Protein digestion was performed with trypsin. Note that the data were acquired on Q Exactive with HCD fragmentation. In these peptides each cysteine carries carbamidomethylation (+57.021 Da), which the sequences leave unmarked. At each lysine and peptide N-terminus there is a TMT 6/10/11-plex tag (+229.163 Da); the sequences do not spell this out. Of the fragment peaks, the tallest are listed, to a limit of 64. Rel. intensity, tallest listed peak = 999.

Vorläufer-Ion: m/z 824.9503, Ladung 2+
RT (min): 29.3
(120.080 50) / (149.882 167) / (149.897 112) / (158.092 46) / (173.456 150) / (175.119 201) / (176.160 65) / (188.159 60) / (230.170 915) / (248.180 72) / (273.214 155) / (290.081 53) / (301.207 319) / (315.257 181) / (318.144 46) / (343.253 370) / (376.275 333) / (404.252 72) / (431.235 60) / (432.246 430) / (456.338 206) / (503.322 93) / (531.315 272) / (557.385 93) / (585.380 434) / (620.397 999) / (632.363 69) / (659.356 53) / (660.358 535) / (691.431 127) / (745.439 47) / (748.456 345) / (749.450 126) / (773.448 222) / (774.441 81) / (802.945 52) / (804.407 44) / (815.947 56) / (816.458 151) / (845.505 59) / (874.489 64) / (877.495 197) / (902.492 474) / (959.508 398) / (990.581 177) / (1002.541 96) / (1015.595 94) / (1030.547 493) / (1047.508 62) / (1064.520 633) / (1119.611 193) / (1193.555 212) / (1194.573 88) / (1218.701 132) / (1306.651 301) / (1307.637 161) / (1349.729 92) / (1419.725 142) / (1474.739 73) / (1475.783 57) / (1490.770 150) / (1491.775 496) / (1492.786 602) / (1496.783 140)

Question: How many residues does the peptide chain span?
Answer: It contains 12 residues.

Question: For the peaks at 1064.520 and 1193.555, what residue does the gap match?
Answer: Delta = 129.035; match: glutamate (E) (residue mass 129.043).

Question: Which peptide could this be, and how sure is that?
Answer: LLEPYGICEVAR 0.99

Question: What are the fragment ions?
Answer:
m/z 158.092: y1-NH3
m/z 175.119: y1
m/z 230.170: intact tag
m/z 315.257: a1
m/z 318.144: internal PYG
m/z 343.253: b1
m/z 456.338: b2
m/z 557.385: a3
m/z 585.380: b3
m/z 804.407: y7
m/z 815.947: p-H2O(2+)
m/z 845.505: b5
m/z 1015.595: b7
m/z 1047.508: y9-NH3
m/z 1064.520: y9
m/z 1193.555: y10
m/z 1306.651: y11

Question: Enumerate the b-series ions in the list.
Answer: b1, b2, b3, b5 and b7.

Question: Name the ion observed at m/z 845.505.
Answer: The peak at m/z 845.505 belongs to b5, i.e. the first 5 residues (LLEPY), charge 1+.